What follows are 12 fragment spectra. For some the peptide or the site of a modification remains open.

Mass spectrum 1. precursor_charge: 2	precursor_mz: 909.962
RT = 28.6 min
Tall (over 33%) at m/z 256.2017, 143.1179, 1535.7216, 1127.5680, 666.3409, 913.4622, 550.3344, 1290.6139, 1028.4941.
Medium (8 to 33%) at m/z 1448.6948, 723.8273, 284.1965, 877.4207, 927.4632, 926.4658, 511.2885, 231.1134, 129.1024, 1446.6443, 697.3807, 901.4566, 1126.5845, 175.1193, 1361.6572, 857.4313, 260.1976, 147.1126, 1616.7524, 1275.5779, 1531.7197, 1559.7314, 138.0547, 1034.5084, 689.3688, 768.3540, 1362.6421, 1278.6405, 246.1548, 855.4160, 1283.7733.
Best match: RGPC(+57.02)IIYNED(+57.02)NGIIK
Estimated probability: 20%
Other candidates: RGPC(+57.02)IIYNE(+57.02)DNGIIK (confidence 15%); something else (confidence 65%)
Localization is not certain.
Measured neutral mass: 1817.909 Da
Assignments for the leading candidate:
129.1024	y1-H2O
147.1126	y1
260.1976	y2
666.3409	y11-NH3^2
697.3807	b6
723.8273	b12^2
901.4566	parent-NH3^2
1275.5779	b10
1446.6443	b12
1559.7314	b13

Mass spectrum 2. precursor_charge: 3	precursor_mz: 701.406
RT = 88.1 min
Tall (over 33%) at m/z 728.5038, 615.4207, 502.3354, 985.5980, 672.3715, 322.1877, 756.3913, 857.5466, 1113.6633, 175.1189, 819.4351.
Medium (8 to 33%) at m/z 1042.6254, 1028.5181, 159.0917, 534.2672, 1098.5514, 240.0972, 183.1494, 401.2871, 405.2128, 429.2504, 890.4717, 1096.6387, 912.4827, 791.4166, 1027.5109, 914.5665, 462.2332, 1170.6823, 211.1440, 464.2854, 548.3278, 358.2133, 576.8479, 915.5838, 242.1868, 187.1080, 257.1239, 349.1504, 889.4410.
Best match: (+57.02)-QYLPIFAVQQELLTIIR
Estimated probability: 75%
Other candidates: something else (confidence 25%)
Measured neutral mass: 2101.196 Da
Assignments:
175.1189	y1
183.1494	internal-LP-CO
211.1440	internal-LP
257.1239	internal-QQ
349.1504	b2
358.2133	internal-PIF
401.2871	y3
429.2504	internal-PIFA
462.2332	b3
502.3354	y4
548.3278	y9-H2O^2
615.4207	y5
672.3715	b5
728.5038	y6
819.4351	b6
857.5466	y7
890.4717	b7
985.5980	y8
1096.6387	y9-NH3
1113.6633	y9

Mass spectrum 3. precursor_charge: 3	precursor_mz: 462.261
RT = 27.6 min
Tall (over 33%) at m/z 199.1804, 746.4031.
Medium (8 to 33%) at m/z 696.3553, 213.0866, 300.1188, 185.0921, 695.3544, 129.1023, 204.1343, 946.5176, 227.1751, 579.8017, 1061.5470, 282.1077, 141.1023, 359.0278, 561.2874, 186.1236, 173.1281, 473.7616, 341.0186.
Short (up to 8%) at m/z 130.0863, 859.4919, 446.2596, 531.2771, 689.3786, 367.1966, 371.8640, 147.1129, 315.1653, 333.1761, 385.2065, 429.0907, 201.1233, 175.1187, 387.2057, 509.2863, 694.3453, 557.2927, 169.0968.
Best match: LIPDSIGKDIE(+57.02)K
Estimated probability: 70%
Other candidates: something else (confidence 30%)
Measured neutral mass: 1383.761 Da
Assignments:
129.1023	y1-H2O
130.0863	y1-NH3
147.1129	y1
173.1281	internal-SI-CO
185.0921	internal-PD-CO
186.1236	internal-GK
199.1804	a2
201.1233	internal-SI
213.0866	internal-PD
227.1751	b2
282.1077	internal-PDS-H2O
300.1188	internal-PDS
315.1653	y2-H2O
333.1761	y2
446.2596	y3
473.7616	y8^2
531.2771	y9^2
561.2874	y4
579.8017	y10^2
689.3786	y5
746.4031	y6
859.4919	y7
946.5176	y8
1061.5470	y9

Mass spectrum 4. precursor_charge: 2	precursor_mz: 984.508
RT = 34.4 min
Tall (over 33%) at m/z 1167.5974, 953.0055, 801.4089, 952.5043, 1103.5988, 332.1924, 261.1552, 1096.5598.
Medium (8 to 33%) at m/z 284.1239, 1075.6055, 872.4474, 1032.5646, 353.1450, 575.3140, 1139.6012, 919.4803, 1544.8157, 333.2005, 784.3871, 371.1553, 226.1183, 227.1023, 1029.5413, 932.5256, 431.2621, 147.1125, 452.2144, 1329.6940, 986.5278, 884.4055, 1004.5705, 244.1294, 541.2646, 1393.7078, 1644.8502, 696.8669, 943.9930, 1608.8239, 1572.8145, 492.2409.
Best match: (+57.02)-RFM(+15.99)QTFVLAPEGSVANK
Estimated probability: 55%
Other candidates: something else (confidence 45%)
Measured neutral mass: 1967.001 Da
Assignments:
147.1125	y1
227.1023	internal-PE
244.1294	y2-NH3
261.1552	y2
284.1239	internal-PEG
332.1924	y3
333.2005	a2
371.1553	internal-PEGS
431.2621	y4
541.2646	internal-PEGSVA
575.3140	y6
784.3871	y8-NH3
801.4089	y8
872.4474	y9
884.4055	b6
919.4803	b7-CH4SO
952.5043	parent-CH4SO^2
953.0055	parent-CH4SO^2 13C
1032.5646	b8-CH4SO
1096.5598	b8
1103.5988	b9-CH4SO
1139.6012	a9
1167.5974	b9
1329.6940	b11-CH4SO
1572.8145	b14-CH4SO

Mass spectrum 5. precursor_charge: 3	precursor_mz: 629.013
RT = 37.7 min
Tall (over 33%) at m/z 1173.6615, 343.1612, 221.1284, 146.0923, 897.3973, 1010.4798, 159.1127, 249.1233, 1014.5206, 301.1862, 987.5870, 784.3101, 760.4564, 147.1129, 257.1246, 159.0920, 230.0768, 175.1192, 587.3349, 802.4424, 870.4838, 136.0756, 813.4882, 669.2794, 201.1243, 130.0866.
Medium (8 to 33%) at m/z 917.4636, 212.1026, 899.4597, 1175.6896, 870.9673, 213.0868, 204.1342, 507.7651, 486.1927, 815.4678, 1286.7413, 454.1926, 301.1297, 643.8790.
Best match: (+57.02)-AQNDLIWNIKDELKK
Estimated probability: 70%
Other candidates: something else (confidence 30%)
Measured neutral mass: 1884.017 Da
Assignments:
130.0866	y1-NH3
147.1129	y1
159.0920	Imm-W
257.1246	b2
343.1612	internal-NDL
486.1927	b4
587.3349	y9^2
643.8790	y10^2
760.4564	y6
987.5870	y8
1173.6615	y9
1286.7413	y10

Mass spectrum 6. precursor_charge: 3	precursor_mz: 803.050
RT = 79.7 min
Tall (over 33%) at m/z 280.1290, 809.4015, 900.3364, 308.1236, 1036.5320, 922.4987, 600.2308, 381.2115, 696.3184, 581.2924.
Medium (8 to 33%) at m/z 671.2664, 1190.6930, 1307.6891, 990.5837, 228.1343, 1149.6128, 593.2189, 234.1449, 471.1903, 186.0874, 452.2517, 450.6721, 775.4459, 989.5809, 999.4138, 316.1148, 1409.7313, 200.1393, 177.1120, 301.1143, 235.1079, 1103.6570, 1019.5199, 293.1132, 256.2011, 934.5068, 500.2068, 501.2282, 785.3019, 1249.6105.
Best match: (+57.02)-SYYEANDVTSAINIIDEAFSK
Estimated probability: 70%
Other candidates: something else (confidence 30%)
Measured neutral mass: 2406.128 Da
Assignments:
186.0874	internal-AN
200.1393	internal-IN-CO
228.1343	internal-IN
234.1449	y2
235.1079	internal-FS
280.1290	a2
293.1132	internal-YE
301.1143	internal-AND
308.1236	b2
316.1148	internal-DEA
381.2115	y3
452.2517	y4
471.1903	b3
581.2924	y5
600.2308	b4
671.2664	b5
696.3184	y6
785.3019	b6
809.4015	y7
900.3364	b7
922.4987	y8
999.4138	b8
1036.5320	y9
1149.6128	y10
1307.6891	y12

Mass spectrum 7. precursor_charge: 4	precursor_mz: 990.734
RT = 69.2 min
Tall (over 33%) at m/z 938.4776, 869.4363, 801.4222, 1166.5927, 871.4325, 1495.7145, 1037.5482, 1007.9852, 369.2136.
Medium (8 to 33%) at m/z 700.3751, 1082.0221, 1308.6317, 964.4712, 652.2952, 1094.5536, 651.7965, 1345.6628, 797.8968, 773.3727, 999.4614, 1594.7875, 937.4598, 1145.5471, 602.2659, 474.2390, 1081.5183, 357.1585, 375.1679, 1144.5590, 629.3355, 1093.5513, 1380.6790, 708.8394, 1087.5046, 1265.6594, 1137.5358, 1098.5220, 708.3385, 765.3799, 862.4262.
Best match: no peptide assigned
Measured neutral mass: 3958.907 Da

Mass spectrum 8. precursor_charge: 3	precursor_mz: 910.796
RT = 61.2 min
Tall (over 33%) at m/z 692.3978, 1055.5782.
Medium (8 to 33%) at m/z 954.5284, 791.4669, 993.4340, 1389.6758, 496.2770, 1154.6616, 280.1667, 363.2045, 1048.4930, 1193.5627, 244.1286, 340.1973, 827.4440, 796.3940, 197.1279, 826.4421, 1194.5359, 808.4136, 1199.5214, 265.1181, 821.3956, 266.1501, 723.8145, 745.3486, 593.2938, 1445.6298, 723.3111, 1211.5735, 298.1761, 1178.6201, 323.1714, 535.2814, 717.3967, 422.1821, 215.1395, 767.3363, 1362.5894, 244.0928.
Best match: NEDEDSPNK(+57.02)LYTLVTYVPVTTFK
Estimated probability: 15%
Other candidates: NED(+57.02)EDSPNKLYTLVTYVPVTTFK (confidence 5%); NEDED(+57.02)SPNKLYTLVTYVPVTTFK (confidence 5%); NEDE(+57.02)DSPNKLYTLVTYVPVTTFK (confidence 5%); something else (confidence 70%)
Localization is not certain.
Measured neutral mass: 2729.366 Da
Assignments for the leading candidate:
197.1279	internal-VP
215.1395	internal-TL
244.0928	b2
265.1181	internal-YT
298.1761	y5^2
496.2770	y4
692.3978	y6
723.3111	b12-H2O^2
723.8145	b12-H2O^2 13C
791.4669	y7
954.5284	y8
1055.5782	y9
1199.5214	b10
1362.5894	b11
1445.6298	b12-H2O

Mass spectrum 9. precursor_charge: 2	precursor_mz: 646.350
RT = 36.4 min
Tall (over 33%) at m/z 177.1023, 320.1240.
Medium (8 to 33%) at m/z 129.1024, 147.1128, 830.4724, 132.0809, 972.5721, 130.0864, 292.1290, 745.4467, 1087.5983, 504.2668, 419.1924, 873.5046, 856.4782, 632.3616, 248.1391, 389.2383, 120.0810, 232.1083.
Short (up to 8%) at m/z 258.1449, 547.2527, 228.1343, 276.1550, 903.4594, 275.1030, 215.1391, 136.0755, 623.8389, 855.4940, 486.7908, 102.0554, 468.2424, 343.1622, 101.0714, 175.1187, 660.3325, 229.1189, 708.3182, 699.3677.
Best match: (+57.02)-FDVQLKDLEK
Estimated probability: 85%
Other candidates: something else (confidence 15%)
Formula: C58H94N14O19
Theoretical neutral mass: 1290.6820 Da
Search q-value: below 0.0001
Protein's organism: Homo sapiens
Measured neutral mass: 1290.685 Da
Assignments:
101.0714	Imm-Q
102.0554	Imm-E
120.0810	Imm-F
129.1024	y1-H2O
130.0864	y1-NH3
147.1128	y1
177.1023	a1
228.1343	internal-VQ
229.1189	internal-DL
258.1449	y2-H2O
276.1550	y2
292.1290	a2
320.1240	b2
343.1622	internal-DVQ
389.2383	y3
419.1924	b3
486.7908	y8^2
504.2668	y4
547.2527	b4
632.3616	y5
660.3325	b5
745.4467	y6
855.4940	y7-H2O
856.4782	y7-NH3
873.5046	y7
903.4594	b7
972.5721	y8
1087.5983	y9

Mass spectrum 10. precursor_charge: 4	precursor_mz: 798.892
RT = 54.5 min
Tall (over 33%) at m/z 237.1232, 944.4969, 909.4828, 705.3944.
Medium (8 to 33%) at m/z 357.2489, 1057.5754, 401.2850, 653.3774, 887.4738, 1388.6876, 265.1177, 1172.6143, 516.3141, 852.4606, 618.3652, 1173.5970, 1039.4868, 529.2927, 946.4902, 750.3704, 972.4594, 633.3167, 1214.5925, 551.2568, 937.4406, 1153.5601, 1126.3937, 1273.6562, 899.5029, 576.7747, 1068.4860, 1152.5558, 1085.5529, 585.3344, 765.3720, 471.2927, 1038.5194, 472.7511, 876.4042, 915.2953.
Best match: TYTETVNH(+57.02)HYLLFQDTDLGSFHDLLR
Estimated probability: 15%
Other candidates: TYTETVNHH(+57.02)YLLFQDTDLGSFHDLLR (confidence 15%); TYTE(+57.02)TVNHHYLLFQDTDLGSFHDLLR (confidence 5%); something else (confidence 65%)
Localization is not certain.
Measured neutral mass: 3191.539 Da
Assignments for the leading candidate:
237.1232	a2
265.1177	b2
401.2850	y3
472.7511	y8^2
516.3141	y4
529.2927	y9^2
653.3774	y5
750.3704	y13-NH3^2
765.3720	b12^2
887.4738	y7
944.4969	y8
1057.5754	y9
1068.4860	b17^2
1172.6143	y10
1273.6562	y11
1388.6876	y12

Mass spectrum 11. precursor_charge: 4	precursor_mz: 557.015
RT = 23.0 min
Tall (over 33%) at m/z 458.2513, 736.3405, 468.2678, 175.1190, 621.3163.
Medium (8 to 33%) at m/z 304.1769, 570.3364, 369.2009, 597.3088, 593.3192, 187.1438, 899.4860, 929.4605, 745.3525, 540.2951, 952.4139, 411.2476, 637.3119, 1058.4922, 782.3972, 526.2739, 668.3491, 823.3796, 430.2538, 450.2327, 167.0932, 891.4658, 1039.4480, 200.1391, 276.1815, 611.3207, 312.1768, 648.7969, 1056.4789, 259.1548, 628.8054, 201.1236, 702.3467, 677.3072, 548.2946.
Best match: RFPGYDSESKEFNAEVH(+57.02)R
Estimated probability: 60%
Other candidates: RFPGYDSESKEFNAE(+57.02)VHR (confidence 15%); something else (confidence 25%)
Localization is not certain.
Measured neutral mass: 2224.031 Da
Assignments for the leading candidate:
175.1190	y1
276.1815	a2
304.1769	b2
369.2009	y2
430.2538	a4
458.2513	b4
468.2678	y3
593.3192	a5
597.3088	y4
621.3163	b5
628.8054	y10-NH3^2
637.3119	y10^2
648.7969	b11^2
668.3491	y5
736.3405	b6
745.3525	y12^2
782.3972	y6
823.3796	b7
929.4605	y7
952.4139	b8
1039.4480	b9
1058.4922	y8

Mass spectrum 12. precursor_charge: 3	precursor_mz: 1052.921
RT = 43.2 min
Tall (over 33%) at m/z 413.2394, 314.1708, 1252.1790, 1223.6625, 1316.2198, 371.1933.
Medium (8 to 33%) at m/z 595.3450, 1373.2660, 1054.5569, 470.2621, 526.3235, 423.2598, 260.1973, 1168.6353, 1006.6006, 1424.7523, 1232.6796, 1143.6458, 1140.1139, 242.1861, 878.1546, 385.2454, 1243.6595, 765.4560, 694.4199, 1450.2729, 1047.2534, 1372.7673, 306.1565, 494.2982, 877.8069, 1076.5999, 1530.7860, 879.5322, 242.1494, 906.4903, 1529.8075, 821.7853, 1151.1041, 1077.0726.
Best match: ALEVIK(+57.02)PAHILQEKEEQHQLAVTAYLK
Estimated probability: 65%
Other candidates: something else (confidence 35%)
Measured neutral mass: 3155.741 Da
Assignments:
242.1494	internal-LQ
242.1861	y2-H2O
260.1973	y2
306.1565	internal-PAH
314.1708	b3
371.1933	internal-LQE
385.2454	a4
413.2394	b4
423.2598	y3
494.2982	y4
526.3235	b5
595.3450	y5
694.4199	y6
765.4560	y7
879.5322	b8
1006.6006	y9
1047.2534	parent-NH3^3
1140.1139	b19^2
1143.6458	y10
1223.6625	y21^2
1316.2198	y22^2
1372.7673	y23^2
1373.2660	y23^2 13C
1529.8075	y13

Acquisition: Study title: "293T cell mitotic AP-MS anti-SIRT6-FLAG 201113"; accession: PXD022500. Taxonomy: Homo sapiens. Paclitaxel-arrested 293T cells lysed, anti-FLAG immunoprecipitation, SDS-PAGE, in-gel tryptic digestion; nano-LC C18 120 min gradient, Q Exactive HF-X DDA, ion trap CID MS/MS; Sequest HT/Proteome Discoverer and SAINT scoring. Sample conditions: strain: HEK293T; material: cells; treatment: paclitaxel (mitotic arrest); time: mitosis; medium: DMEM with 10% fetal bovine serum; extract: anti-FLAG immunoprecipitation, in-gel digest. Protease: trypsin. Precursor fragmentation: HCD.